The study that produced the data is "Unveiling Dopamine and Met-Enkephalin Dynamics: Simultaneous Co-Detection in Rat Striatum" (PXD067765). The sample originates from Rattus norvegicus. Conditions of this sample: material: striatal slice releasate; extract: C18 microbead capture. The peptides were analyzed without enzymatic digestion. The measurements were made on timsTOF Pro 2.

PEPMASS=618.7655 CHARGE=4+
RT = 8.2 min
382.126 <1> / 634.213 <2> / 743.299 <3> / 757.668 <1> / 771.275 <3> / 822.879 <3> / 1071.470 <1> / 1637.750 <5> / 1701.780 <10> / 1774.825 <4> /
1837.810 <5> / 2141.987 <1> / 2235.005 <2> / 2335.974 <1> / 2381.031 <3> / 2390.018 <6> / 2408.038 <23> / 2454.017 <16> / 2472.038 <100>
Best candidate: HEDHDHGPEELHRHHRGM[Oxidation]TE
Reliability: possible
Lower-ranked matches: none close
Precursor neutral mass: 2471.033 Da
Interpreted peaks: y13++ at 822.879, y14 at 1701.780, b3 at 382.126, b5 at 634.213, b6 at 771.275, y15-CH4SO at 1774.825, p at 2472.038